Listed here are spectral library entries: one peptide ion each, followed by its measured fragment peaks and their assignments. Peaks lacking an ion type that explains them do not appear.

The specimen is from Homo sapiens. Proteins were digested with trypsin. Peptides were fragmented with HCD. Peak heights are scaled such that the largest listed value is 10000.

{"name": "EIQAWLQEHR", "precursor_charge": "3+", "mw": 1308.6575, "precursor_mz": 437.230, "mz": [159.093, 175.121, 215.141, 225.125, 230.131, 258.126, 312.181, 341.689, 353.184, 426.216, 434.729, 441.224, 470.247, 525.273, 525.767, 552.257, 569.284, 682.369, 868.453], "intensity": [4719, 5428, 5667, 2105, 1790, 2933, 4705, 4009, 3615, 2903, 3064, 4376, 2450, 3591, 5129, 1950, 10000, 9181, 3286], "label": ["imm W", "y1", "a2", "b2-H2O", "internal AW-CO", "internal AW", "y2", "y5^2", "b3-H2O", "y6-NH3^2", "y6^2", "y3", "y7^2", "y8-H2O^2", "y8-NH3^2", "y4-NH3", "y4", "y5", "y6"]}
ID confidence: 99%

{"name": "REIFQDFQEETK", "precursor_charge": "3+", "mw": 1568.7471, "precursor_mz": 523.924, "mz": [120.081, 147.113, 244.093, 248.161, 273.657, 276.135, 286.152, 337.685, 359.193, 371.239, 377.204, 382.679, 395.199, 399.236, 488.237, 503.729, 506.248, 518.313, 546.305, 616.294, 617.281, 634.305, 674.363, 772.364, 781.374, 789.390, 878.396, 879.380, 896.401, 936.461, 1007.435, 1024.457], "intensity": [10000, 611, 963, 1561, 1001, 1133, 920, 1211, 660, 1114, 788, 482, 1150, 8774, 1060, 731, 4221, 753, 9062, 1134, 2094, 6646, 2362, 1735, 3816, 8296, 601, 645, 7466, 940, 1137, 494], "label": ["imm F", "y1", "internal QD", "y2", "b4^2", "internal FQ", "b2", "b5^2", "y3-H2O", "a3", "y3", "y6-NH3^2", "b6^2", "b3", "y4-H2O", "y8-H2O^2", "y4", "a4", "b4", "y5-H2O", "y5-NH3", "y5", "b5", "b6-NH3", "y6", "b6", "y7-H2O", "y7-NH3", "y7", "b7", "y8-NH3", "y8"]}
ID confidence: 99%